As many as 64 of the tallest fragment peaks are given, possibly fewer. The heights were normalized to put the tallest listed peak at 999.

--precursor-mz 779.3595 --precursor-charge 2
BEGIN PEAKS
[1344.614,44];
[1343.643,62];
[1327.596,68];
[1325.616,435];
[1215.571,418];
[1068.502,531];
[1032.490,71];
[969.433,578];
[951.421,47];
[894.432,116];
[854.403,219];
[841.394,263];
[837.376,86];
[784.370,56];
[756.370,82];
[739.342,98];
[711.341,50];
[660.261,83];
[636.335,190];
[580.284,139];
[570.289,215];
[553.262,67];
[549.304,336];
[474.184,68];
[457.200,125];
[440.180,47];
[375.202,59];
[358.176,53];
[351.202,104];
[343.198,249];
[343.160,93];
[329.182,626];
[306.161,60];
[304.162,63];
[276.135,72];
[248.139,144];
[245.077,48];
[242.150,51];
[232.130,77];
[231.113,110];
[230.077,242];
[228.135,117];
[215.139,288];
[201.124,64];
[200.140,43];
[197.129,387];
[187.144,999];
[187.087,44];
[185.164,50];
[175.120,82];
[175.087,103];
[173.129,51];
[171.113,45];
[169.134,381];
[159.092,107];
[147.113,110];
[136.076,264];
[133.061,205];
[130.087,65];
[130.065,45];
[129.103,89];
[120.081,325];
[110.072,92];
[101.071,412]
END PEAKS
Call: DNLNLWTDEQPVN 99%
Elemental formula: C67H100N18O25
Theoretical neutral mass: 1556.7107 Da
Share of listed intensity explained: 26%
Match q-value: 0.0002
Protein: 14-3-3-like protein, putative (Tb11.01.1290, Q383X6)
Protein positions: 250-262
Observed mass: 1556.704 Da
Stretches of unproven order: D1-N2, T7-Q10
Fragment annotation: 329.182 = y3+, 1215.571 = y10+, 101.071 = imm Q, 230.077 = b2+, 570.289 = b5+, 133.061 = y1+, 457.200 = b4+, 159.092 = imm W, 739.342 = b6-NH3+, 343.160 = b3+, 756.370 = b6+, 232.130 = y2+, 474.184 = int TDEQ, 553.262 = b5-NH3+, 440.180 = b4-NH3+

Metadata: Organism(s): Trypanosoma brucei. Conditions of this sample: material: cells; time: bloodstream form. Proteins were digested with trypsin. The peptides were measured on Q Exactive. Where isotope peaks gave a fragment's charge, it was converted to its singly charged m/z.